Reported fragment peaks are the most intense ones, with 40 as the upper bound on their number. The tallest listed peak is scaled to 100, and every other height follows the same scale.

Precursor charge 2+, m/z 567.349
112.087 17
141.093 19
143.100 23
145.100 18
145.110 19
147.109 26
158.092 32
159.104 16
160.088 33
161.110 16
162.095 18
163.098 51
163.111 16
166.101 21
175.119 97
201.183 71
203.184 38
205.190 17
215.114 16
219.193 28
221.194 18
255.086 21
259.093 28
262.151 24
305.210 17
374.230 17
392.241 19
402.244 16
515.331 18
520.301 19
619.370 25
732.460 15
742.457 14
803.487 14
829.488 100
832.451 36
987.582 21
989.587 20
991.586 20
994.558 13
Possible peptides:
1. (+304.21)-SQVLAVGR [0.99]
Elemental formula: C42[13C]7H88N15[15N]O14 | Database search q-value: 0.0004 | Protein: Phosphoenolpyruvate synthase (MAE_02620, B0JM67) | Protein positions: 374-381 | Order not fixed by the main ion series: V6-G7
Interpreted peaks:
112.087 17 imm(R-NH3)
141.093 19 n/a
143.100 23 n/a
145.100 18 n/a
145.110 19 n/a
147.109 26 n/a
158.092 32 y1-NH3
159.104 16 n/a
160.088 33 n/a
161.110 16 n/a
162.095 18 n/a
163.098 51 n/a
163.111 16 n/a
166.101 21 n/a
175.119 97 y1
201.183 71 n/a
203.184 38 n/a
205.190 17 n/a
215.114 16 y2-NH3
219.193 28 n/a
221.194 18 n/a
255.086 21 n/a
259.093 28 n/a
262.151 24 n/a
305.210 17 cleaved tag
374.230 17 n/a
392.241 19 b1
402.244 16 y4
515.331 18 y5
520.301 19 b2
619.370 25 b3
732.460 15 b4
742.457 14 y7
803.487 14 b5
829.488 100 n/a
832.451 36 n/a
987.582 21 n/a
989.587 20 n/a
991.586 20 n/a
994.558 13 n/a

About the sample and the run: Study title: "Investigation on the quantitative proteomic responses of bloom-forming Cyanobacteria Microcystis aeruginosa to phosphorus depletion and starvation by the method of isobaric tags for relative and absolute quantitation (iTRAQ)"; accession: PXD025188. organism=Microcystis aeruginosa. Enzyme: trypsin. MS2 spectra: HCD, acquired on Q Exactive HF.